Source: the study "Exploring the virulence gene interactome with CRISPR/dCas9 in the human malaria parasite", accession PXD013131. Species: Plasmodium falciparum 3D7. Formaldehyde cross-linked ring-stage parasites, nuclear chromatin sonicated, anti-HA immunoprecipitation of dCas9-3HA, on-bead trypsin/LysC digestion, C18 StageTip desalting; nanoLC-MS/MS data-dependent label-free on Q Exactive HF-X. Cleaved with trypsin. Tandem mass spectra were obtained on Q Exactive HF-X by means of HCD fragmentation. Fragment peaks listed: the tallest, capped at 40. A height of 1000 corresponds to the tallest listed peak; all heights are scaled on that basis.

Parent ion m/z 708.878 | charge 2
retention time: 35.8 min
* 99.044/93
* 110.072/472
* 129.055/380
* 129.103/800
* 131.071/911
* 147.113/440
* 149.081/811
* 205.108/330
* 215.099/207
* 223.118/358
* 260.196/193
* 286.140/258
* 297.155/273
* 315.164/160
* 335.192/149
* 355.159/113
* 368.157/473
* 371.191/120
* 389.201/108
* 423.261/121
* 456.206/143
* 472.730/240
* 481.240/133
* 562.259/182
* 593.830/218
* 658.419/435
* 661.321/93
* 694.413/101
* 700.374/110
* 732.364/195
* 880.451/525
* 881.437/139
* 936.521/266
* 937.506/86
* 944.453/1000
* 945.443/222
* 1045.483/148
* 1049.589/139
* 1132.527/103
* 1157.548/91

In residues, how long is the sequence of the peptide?
12 residues in total.

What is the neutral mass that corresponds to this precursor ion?
Take the m/z, subtract 1.00728, multiply what remains by 2, and you get 1415.741 Da.

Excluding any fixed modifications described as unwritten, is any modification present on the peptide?
No modification to report.

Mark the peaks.
110.072 -> H immonium, 129.103 -> y1-H2O, 147.113 -> y1, 260.196 -> y2, 368.157 -> b3, 423.261 -> y3, 481.240 -> b4, 593.830 -> y10^2+, 694.413 -> y6, 700.374 -> p-NH3^2+, 936.521 -> y8, 1049.589 -> y9, 1157.548 -> b10

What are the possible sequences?
  TEHLNQGTLYLK [firm]

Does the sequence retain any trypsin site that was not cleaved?
No, none.

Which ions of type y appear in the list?
y1, y2, y3, y6, y8, y9 and y10.

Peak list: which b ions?
b3, b4 and b10.